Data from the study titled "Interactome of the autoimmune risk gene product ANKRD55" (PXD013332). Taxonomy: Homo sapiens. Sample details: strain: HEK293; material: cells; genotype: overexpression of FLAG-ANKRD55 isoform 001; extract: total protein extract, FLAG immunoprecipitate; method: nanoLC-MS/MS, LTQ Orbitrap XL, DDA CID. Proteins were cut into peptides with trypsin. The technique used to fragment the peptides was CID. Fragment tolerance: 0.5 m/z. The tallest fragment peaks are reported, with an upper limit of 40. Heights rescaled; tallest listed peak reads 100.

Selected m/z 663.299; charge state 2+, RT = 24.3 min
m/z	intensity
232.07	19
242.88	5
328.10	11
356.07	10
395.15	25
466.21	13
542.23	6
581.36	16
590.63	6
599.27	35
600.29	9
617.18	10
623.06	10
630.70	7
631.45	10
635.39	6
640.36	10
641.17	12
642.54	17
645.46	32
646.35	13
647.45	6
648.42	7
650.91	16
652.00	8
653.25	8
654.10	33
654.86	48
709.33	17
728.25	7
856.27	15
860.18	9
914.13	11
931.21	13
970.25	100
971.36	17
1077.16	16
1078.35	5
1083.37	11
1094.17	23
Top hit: GANINM(+15.99)QDAYGR
Match confidence: 0.99
Molecular formula: C53H84N18O20S | Theoretical neutral mass: 1324.5830 Da | Share of listed intensity explained: 61% | Specificity: one end was not made by the enzyme | Order taken from the database: G1-N3, G11-R12
Fragment assignments:
232.07	19	y_2
242.88	5	b_3
328.10	11	a_4
356.07	10	b_4
395.15	25	y_3
466.21	13	y_4
542.23	6	y_9^2+
581.36	16	y_5
590.63	6	unassigned
599.27	35	y_10^2+ or b_6-18
600.29	9	unassigned
617.18	10	b_6
623.06	10	unassigned
630.70	7	unassigned
631.45	10	unassigned
635.39	6	unassigned
640.36	10	unassigned
641.17	12	unassigned
642.54	17	unassigned
645.46	32	unassigned
646.35	13	unassigned
647.45	6	unassigned
648.42	7	unassigned
650.91	16	unassigned
652.00	8	unassigned
653.25	8	unassigned
654.10	33	precursor-18^2+
654.86	48	unassigned
709.33	17	y_6
728.25	7	b_7-17
856.27	15	y_7
860.18	9	b_8
914.13	11	unassigned
931.21	13	b_9
970.25	100	y_8
971.36	17	y_8 isotope
1077.16	16	unassigned
1078.35	5	unassigned
1083.37	11	y_9
1094.17	23	b_10